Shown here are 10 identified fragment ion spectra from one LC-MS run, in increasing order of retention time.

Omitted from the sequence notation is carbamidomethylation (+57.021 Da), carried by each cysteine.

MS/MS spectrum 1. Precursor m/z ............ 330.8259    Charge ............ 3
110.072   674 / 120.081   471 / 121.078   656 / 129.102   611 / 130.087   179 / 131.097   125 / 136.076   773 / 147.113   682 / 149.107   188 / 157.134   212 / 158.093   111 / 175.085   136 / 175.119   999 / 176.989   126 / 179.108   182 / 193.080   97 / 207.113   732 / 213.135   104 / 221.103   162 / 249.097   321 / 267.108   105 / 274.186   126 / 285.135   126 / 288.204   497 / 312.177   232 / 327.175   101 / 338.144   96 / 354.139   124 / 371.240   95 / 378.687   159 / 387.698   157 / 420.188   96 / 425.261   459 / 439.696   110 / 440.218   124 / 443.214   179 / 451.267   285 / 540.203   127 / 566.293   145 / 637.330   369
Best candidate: SEHADYLR 0.99
Monoisotopic mass: 989.4567 Da
Mass error: -0.8 ppm
Bond coverage: 6 of 7
What each peak is: {"175.119": "y1", "288.204": "y2", "451.267": "y3", "566.293": "y4", "637.330": "y5", "387.698": "y6 2+", "354.139": "b3", "540.203": "b5", "158.093": "y1-NH3", "443.214": "y7-H2O 2+", "249.097": "int EH-H2O", "267.108": "int EH", "338.144": "int EHA", "110.072": "imm H", "136.076": "imm Y"}

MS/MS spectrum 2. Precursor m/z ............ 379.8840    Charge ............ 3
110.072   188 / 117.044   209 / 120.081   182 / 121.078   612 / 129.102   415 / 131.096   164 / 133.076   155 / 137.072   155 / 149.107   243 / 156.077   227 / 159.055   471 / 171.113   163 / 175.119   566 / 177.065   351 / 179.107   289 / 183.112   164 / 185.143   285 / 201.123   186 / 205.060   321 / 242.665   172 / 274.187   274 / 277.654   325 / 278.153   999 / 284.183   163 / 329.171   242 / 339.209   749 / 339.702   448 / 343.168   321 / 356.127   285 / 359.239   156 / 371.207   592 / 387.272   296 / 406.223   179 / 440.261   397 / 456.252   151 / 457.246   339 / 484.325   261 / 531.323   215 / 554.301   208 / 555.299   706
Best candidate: VNLAGDKPAPR 0.90
Monoisotopic mass: 1136.6302 Da
Mass error: -0.0 ppm
Bond coverage: 3 of 10
Protein's organism: Physcomitrium patens
What each peak is: {"175.119": "y1", "440.261": "y4", "406.223": "y8 2+"}

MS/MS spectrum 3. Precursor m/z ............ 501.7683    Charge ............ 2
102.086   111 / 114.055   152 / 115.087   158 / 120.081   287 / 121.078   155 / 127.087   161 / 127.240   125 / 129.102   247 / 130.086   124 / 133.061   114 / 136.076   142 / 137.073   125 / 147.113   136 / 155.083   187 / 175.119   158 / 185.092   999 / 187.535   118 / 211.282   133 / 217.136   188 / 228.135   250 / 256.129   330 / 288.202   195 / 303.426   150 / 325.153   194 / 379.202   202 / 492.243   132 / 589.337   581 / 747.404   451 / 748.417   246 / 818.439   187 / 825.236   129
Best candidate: [+42.0106]-AAASAPITMK 0.99
Monoisotopic mass: 1001.5216 Da
Mass error: +0.5 ppm
Bond coverage: 6 of 9
What each peak is: {"147.113": "y1", "379.202": "y3", "589.337": "y5", "747.404": "y7", "818.439": "y8", "114.055": "b1", "185.092": "b2", "256.129": "b3", "129.102": "y1-H2O", "130.086": "y1-NH3", "325.153": "b4-H2O", "228.135": "a3"}

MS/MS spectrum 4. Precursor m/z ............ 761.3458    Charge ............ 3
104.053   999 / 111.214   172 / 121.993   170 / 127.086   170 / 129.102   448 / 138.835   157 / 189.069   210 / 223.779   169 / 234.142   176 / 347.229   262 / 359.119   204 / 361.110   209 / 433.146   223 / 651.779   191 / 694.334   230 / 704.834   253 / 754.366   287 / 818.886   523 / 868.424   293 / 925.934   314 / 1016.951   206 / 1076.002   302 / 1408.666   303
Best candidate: MGDQDVEVTEEKMDEAQLSK 0.90
Monoisotopic mass: 2281.0090 Da
Mass error: +2.9 ppm
Bond coverage: 9 of 19
Protein's organism: Physcomitrium patens
What each peak is: {"234.142": "y2", "347.229": "y3", "1408.666": "y12", "704.834": "y12 2+", "754.366": "y13 2+", "818.886": "y14 2+", "868.424": "y15 2+", "925.934": "y16 2+", "1076.002": "y19 2+", "189.069": "b2", "129.102": "y1-H2O", "359.119": "int DQD", "104.053": "imm M"}

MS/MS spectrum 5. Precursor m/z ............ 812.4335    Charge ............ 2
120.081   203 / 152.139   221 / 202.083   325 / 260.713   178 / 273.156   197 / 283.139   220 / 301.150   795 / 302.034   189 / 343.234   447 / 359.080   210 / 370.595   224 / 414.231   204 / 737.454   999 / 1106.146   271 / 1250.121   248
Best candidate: NSVLEQTDPPSIPVK 0.90
Monoisotopic mass: 1622.8516 Da
Mass error: +0.6 ppm
Bond coverage: 5 of 14
Protein's organism: Physcomitrium patens
What each peak is: {"343.234": "y3", "737.454": "y7", "202.083": "b2", "301.150": "b3", "414.231": "b4", "283.139": "b3-H2O", "273.156": "a3"}

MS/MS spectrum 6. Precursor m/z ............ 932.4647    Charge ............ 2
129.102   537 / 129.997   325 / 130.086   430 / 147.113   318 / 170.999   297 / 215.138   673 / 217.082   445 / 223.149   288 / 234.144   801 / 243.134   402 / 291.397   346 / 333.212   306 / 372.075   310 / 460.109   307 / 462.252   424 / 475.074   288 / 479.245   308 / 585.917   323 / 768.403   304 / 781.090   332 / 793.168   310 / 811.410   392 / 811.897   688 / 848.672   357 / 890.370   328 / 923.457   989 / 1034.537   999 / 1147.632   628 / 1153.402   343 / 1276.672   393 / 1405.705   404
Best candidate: ELSEEELTSLRDEVSK 0.99
Monoisotopic mass: 1862.9109 Da
Mass error: +2.1 ppm
Bond coverage: 9 of 15
What each peak is: {"147.113": "y1", "234.144": "y2", "333.212": "y3", "462.252": "y4", "1034.537": "y9", "1147.632": "y10", "1276.672": "y11", "1405.705": "y12", "811.410": "y14 2+", "243.134": "b2", "129.102": "y1-H2O", "130.086": "y1-NH3", "215.138": "a2", "923.457": "p-H2O 2+", "217.082": "int SE"}

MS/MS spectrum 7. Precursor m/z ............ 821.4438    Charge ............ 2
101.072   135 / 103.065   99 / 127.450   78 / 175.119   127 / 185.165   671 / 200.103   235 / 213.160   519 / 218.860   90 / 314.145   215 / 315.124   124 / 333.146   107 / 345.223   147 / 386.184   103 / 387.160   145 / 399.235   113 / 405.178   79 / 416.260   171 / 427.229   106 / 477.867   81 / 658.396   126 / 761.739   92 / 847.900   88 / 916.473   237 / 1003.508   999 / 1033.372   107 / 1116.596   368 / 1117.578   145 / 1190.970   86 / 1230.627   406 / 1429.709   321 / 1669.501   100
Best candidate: VIAQNLSEEEIAGLR 0.99
Monoisotopic mass: 1640.8733 Da
Mass error: -0.2 ppm
Bond coverage: 9 of 14
What each peak is: {"175.119": "y1", "345.223": "y3", "416.260": "y4", "658.396": "y6", "916.473": "y8", "1003.508": "y9", "1116.596": "y10", "1230.627": "y11", "1429.709": "y13", "213.160": "b2", "399.235": "y4-NH3", "185.165": "a2", "200.103": "int AQ", "314.145": "int AQN", "427.229": "int IAQN", "101.072": "imm Q"}

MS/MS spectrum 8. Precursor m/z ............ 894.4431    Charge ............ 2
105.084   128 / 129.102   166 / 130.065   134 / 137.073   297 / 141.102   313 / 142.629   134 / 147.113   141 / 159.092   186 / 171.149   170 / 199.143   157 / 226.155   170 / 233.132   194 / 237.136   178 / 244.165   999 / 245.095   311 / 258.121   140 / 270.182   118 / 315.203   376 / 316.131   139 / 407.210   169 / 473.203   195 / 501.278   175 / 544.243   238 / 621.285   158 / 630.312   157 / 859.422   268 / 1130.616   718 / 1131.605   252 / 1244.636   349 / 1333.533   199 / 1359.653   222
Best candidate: APM[+15.9949]IDNPAYQGIWAPK 0.99
Monoisotopic mass: 1786.8712 Da
Mass error: +0.2 ppm
Bond coverage: 8 of 15
Protein's organism: Physcomitrium patens
What each peak is: {"147.113": "y1", "244.165": "y2", "315.203": "y3", "501.278": "y4", "1130.616": "y10", "1244.636": "y11", "1359.653": "y12", "316.131": "b3", "544.243": "b5", "129.102": "y1-H2O", "226.155": "y2-H2O", "141.102": "a2", "245.095": "int PM[+15.9949]", "258.121": "int WA", "473.203": "int PM[+15.9949]ID", "159.092": "imm W"}

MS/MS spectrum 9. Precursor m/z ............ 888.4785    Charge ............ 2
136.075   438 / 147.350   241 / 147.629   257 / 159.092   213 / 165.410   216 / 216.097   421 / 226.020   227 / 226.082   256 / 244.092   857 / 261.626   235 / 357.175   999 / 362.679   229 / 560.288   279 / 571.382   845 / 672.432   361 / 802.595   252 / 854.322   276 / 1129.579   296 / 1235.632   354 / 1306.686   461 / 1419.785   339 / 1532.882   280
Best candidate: NEILAESEFATPTIIK 0.90
Monoisotopic mass: 1774.9353 Da
Mass error: +4.0 ppm
Bond coverage: 6 of 15
Protein's organism: Physcomitrium patens
What each peak is: {"571.382": "y5", "672.432": "y6", "1235.632": "y11", "1306.686": "y12", "1419.785": "y13", "1532.882": "y14", "244.092": "b2", "357.175": "b3", "226.082": "b2-H2O", "216.097": "a2"}

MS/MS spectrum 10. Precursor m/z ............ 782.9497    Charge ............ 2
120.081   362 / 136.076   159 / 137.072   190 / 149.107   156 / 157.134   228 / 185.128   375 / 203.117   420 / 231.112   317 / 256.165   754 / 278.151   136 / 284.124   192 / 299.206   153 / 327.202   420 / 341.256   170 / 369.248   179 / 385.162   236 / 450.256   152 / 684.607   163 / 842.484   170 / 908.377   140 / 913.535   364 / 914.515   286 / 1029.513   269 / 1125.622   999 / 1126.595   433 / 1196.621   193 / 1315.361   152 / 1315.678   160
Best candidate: AIALAPDAPVPFLNR 0.90
Monoisotopic mass: 1563.8773 Da
Mass error: +4.8 ppm
Bond coverage: 4 of 14
Protein's organism: Physcomitrium patens
What each peak is: {"842.484": "y7", "185.128": "b2", "256.165": "b3", "369.248": "b4", "157.134": "a2", "341.256": "a4", "284.124": "int APD", "120.081": "imm F"}

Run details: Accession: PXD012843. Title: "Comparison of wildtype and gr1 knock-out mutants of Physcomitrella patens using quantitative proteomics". Species of origin: Physcomitrium patens. The study asks how loss of the plastid/mitochondrial glutathione reductase GR1 affects the moss proteome and redox balance. Wild-type background (redox sensor line) and gr1 knockout protonema were metabolically labelled with 15N and mixed, under low light or after 1 h of high light, with one label swap per light condition. Recorded for this sample: material: protonema; treatment: high light; time: 1 h; mixed genotypes: wild type background (plastid roGFP2 sensor line) and gr1 knockout. Peptides were produced with trypsin as the protease. The mass spectrometer used was Q Exactive, with HCD as the fragmentation method.